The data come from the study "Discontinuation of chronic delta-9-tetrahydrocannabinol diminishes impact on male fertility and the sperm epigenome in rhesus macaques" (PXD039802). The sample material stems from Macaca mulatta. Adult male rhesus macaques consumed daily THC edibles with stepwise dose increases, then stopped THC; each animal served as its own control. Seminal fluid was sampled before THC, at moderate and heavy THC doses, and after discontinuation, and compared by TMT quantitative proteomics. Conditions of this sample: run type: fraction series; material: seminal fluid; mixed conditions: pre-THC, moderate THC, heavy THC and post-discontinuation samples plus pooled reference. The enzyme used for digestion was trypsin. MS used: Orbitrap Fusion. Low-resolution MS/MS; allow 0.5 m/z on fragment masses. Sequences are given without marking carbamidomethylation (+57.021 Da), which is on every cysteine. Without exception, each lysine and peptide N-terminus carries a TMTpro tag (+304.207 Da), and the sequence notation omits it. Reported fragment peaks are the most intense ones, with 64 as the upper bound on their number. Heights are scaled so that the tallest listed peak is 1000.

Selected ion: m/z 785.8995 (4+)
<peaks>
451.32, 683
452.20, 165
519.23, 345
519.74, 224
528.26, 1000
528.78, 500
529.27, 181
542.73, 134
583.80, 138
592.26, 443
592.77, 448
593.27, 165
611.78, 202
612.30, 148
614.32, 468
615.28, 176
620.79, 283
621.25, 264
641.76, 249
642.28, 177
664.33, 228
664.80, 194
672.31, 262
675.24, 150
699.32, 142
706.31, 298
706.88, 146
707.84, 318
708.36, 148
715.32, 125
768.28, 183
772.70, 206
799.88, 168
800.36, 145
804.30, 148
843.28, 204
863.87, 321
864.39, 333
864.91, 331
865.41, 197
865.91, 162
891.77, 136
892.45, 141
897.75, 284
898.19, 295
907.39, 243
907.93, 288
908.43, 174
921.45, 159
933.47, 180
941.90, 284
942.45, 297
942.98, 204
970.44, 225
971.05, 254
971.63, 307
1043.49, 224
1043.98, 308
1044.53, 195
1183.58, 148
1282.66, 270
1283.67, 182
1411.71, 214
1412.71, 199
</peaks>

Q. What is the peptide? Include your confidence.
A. GFYPSDIVVEWESSGQPENTYK
Probability: 0.99

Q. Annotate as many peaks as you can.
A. 451.32 is y1 | 614.32 is y2 | 715.32 is y3 | 528.26 is y6^2+ | 620.79 is y8^2+ | 664.33 is y9^2+ | 707.84 is y10^2+ | 672.31 is b3 | 1282.66 is b9 | 1411.71 is b10 | 799.88 is b11^2+ | 864.39 is b12^2+ | 907.93 is b13^2+ | 1043.98 is b16^2+ | 941.90 is b14-18^2+ | 592.26 is y7^2+ or b8^2+ | 970.44 is b15-18^2+ or y14-18^2+ | 1183.58 is y7 or b8 | 452.20 is y1 M+1 | 615.28 is y2 M+1 | 1283.67 is b9 M+1 | 1412.71 is b10 M+1

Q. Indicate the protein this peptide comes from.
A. IGHG1*03 (IGHG1, A0AA48P936), residues 256 to 277 (not unique: other genes encoding it, 2).

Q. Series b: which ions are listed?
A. b3, b9, b10, b11, b12, b13 and b16.

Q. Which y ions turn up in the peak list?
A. y1, y2, y3, y6, y8, y9 and y10.

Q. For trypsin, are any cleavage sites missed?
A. The peptide contains none.